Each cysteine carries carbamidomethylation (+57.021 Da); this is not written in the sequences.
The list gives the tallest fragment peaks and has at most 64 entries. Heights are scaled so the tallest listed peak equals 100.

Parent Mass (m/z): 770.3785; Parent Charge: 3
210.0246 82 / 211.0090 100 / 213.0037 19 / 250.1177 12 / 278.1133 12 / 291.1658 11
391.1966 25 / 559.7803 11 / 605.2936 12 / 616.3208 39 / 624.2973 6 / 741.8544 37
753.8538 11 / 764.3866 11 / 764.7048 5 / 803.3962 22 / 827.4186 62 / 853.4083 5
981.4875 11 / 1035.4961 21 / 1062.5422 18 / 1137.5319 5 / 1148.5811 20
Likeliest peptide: RAIDELEPGHECVVVWQGSK
Probability correct: 0.90
Next best: nothing close
PTMs: only the fixed ones | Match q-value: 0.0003 | From protein: DNA helicase-related protein (PP_3691, Q88GN0) | Residues: 1113-1132 | Taxon: Pseudomonas putida | Neutral mass: 2308.114 Da
Marked peaks:
291.17  y3
559.78  b10^2
605.29  y5
624.30  b11^2
741.85  y13^2
753.85  b13^2
764.39  prec-18^3
764.70  prec-17^3
803.40  b14^2
827.42  b7
981.49  b9
1062.54  y9

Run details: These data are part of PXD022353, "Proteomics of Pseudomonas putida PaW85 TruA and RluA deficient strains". Sampled organism(s): Pseudomonas putida KT2440. The sample: strain: PaW85 (KT2440 isogenic); material: whole cells; genotype: wild type; medium: M9 glucose + casamino acids; time: mid-log phase. enzyme=trypsin. Which instrument? LTQ Orbitrap XL.